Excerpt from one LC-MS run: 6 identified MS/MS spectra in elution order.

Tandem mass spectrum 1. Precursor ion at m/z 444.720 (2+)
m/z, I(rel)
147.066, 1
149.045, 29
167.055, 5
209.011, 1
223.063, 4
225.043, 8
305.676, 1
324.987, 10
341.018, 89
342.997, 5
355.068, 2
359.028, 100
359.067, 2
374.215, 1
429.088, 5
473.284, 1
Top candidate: YDHVAQR (prob. 0.90)
Modified residues: none; Elemental formula: C38H57N13O12; Share of listed intensity explained: 1%; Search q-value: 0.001
Identified fragments: y4 at 473.284, y5(2+) at 305.676, y3 at 374.215

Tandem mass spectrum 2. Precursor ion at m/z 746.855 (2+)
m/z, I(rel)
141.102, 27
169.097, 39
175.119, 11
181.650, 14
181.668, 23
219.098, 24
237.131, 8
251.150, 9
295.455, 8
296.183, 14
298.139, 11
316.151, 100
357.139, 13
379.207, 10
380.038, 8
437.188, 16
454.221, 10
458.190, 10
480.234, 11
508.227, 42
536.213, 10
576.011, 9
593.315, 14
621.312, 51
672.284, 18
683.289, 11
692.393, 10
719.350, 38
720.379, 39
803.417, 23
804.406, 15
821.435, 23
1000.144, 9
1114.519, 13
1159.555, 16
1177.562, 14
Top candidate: NQGHAIVTPDGSPAE (prob. 0.99)
Modified residues: none; Elemental formula: C62H97N19O24; Share of listed intensity explained: 70%; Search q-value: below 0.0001
Identified fragments: y3 at 316.151, b6 at 621.312, b5 at 508.227, internal PA at 169.097, b7 at 720.379, internal PA-28 at 141.102, y2 at 219.098, b8-18 at 803.417, b8 at 821.435, y7 at 672.284, b12-18 at 1159.555, b4 at 437.188, b8-17 at 804.406, b12 at 1177.562, a6 at 593.315, internal PDGS at 357.139, a5 at 480.234, y3-18 at 298.139, internal GHAI at 379.207

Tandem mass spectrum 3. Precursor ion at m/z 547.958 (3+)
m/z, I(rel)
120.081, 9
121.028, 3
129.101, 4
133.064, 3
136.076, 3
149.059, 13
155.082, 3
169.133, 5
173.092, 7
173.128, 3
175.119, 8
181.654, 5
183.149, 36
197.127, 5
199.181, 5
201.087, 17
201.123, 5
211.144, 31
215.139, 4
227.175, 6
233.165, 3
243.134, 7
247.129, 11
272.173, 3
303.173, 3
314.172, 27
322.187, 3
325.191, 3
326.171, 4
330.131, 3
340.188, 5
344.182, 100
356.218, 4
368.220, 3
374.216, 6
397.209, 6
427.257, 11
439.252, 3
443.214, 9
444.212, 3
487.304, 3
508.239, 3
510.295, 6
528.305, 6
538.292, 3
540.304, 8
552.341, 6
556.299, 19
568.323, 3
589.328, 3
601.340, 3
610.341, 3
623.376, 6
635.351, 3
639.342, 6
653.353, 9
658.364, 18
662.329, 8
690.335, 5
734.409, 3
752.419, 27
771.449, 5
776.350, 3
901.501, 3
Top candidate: INTDLANELGNLAQR (prob. 0.85) or ITNDLANELGNLAQR (prob. 0.05)
Modified residues: none; Elemental formula: C68H116N22O25; Share of listed intensity explained: 9%; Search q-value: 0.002
Identified fragments, taking the likeliest candidate: y6 at 658.364, y1 at 175.119, y3 at 374.216, y7 at 771.449, y5 at 601.340, y2 at 303.173, b4 at 444.212, y4 at 487.304
Probable second peptide in the scan: AEILEPVPLD [z=2] - b2 at 201.087, y2 at 247.129, b3 at 314.172, y3 at 344.182, b4 at 427.257, y5 at 540.304, b5 at 556.299, b6 at 653.353, b7 at 752.419

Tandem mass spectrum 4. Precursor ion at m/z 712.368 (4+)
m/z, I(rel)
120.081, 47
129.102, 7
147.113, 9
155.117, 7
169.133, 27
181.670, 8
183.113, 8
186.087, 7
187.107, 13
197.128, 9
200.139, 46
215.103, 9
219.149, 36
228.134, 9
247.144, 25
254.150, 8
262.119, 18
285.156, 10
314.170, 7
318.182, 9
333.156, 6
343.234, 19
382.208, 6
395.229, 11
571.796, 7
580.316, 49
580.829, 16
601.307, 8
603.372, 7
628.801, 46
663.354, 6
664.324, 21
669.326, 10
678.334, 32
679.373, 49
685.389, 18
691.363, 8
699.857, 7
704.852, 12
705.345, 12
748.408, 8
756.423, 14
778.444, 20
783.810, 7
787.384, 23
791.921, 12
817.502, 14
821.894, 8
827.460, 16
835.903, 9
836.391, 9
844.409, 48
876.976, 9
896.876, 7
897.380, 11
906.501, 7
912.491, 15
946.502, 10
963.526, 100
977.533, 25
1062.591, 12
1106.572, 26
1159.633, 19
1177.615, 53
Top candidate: ATHKYPNETVDVAFNPVGQVVGQFTK (prob. 0.99)
Modified residues: none; Elemental formula: C129H196N34O39; Share of listed intensity explained: 63%; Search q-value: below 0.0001
Identified fragments: y9 at 963.526, y6 at 679.373, y5 at 580.316, b15(2+) at 844.409, imm(F) at 120.081, b11(2+) at 628.801, internal QV-28 at 200.139, b12(2+) at 678.334, internal PV-28 at 169.133, b14(2+) at 787.384, y7 at 778.444, y11 at 1159.633, internal FN at 262.119, internal VD-28 at 187.107, y10 at 1062.591, b13-17(2+) at 705.345, b13-18(2+) at 704.852, y3 at 395.229, b12-18(2+) at 669.326, internal VGQ at 285.156, y9-17 at 946.502, internal PV at 197.128, b15-17(2+) at 835.903, internal VD at 215.103, internal QV at 228.134, y1 at 147.113, internal VAF at 318.182, internal PVG at 254.150, b5 at 601.307, y8 at 906.501, internal VDV at 314.170, internal GQ at 186.087, y1-18 at 129.102, internal PVGQ at 382.208, internal AFN at 333.156

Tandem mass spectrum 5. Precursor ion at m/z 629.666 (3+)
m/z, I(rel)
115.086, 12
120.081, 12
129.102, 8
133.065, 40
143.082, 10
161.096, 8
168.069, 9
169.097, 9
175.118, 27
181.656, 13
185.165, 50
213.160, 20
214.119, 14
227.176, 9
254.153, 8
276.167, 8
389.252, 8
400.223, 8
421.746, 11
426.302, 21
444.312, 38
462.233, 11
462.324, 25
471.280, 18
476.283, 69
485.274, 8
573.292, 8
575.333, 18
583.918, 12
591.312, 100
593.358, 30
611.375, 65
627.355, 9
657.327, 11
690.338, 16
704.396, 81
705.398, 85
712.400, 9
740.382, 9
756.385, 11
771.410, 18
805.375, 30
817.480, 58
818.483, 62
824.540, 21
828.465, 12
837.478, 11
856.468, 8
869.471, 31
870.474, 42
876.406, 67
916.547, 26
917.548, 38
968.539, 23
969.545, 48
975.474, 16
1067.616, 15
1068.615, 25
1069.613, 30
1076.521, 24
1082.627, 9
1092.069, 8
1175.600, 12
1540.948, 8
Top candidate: AAAAGVTAVVTVADDLESAR (prob. 0.99)
Modified residues: none; Elemental formula: C79H135N23O30; Share of listed intensity explained: 16%; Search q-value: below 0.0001
Identified fragments: y8 at 876.406, y7 at 805.375, y1 at 175.118, y10 at 1076.521, y6 at 690.338, y9 at 975.474, b3 at 214.119, a2 at 115.086, y11 at 1175.600, y4 at 462.233, b2 at 143.082, b9 at 712.400, b13 at 1082.627
Probable second peptide in the scan: LVEQGKDVVVLLDSITR [z=3] - b2 at 213.160, y2 at 276.167, y3 at 389.252, y4 at 476.283, y5 at 591.312, y6 at 704.396, y7 at 817.480, b8 at 869.471, y8 at 916.547, b9 at 968.539, b10 at 1067.616

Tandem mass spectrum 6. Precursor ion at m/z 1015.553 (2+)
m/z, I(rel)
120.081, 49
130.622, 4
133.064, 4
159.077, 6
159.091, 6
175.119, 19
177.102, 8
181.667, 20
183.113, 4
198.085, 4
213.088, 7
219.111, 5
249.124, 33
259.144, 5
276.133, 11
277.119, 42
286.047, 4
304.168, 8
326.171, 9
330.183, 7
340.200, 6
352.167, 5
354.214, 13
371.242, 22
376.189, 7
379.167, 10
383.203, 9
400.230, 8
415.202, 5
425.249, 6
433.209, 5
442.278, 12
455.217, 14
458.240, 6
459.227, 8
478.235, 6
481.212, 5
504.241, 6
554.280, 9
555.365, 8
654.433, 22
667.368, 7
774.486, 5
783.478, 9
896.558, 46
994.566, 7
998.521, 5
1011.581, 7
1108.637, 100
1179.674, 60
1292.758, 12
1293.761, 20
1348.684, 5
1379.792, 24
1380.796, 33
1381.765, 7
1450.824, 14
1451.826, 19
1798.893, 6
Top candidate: FEVGFASLAPDLEVLAPVR (prob. 0.99)
Modified residues: none; Elemental formula: C95H148N22O27; Share of listed intensity explained: 80%; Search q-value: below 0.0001
Identified fragments: y10 at 1108.637, y11 at 1179.674, imm(F) at 120.081, y8 at 896.558, b2 at 277.119, a2 at 249.124, y13 13C at 1380.796, y13 at 1379.792, y3 at 371.242, y6 at 654.433, y12 13C at 1293.761, y1 at 175.119, y14 13C at 1451.826, y14 at 1450.824, internal PDLE at 455.217, y3-17 at 354.214, y12 at 1292.758, y4 at 442.278, internal GFA at 276.133, internal PDLEV at 554.280, internal PDL at 326.171, y7 at 783.478, y5 at 555.365, internal VGF at 304.168, b3 at 376.189, y9 at 1011.581, internal PDLEVL at 667.368, y9-17 at 994.566, internal PD at 213.088, y4-17 at 425.249, internal AS at 159.077, internal FA at 219.111, b4-18 at 415.202, b4 at 433.209

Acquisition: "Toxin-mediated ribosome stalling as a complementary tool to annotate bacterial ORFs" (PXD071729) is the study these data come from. The origin of the sample is Mycobacterium tuberculosis H37Rv. Cultures induced with anhydrotetracycline 36 h, labelled with azidohomoalanine 12 h; newly synthesized proteins captured on alkyne click-chemistry resin, on-column trypsin digestion; label-free LC-MS/MS on Orbitrap Eclipse. Proteolysis was carried out with trypsin. Data acquired on Orbitrap Eclipse.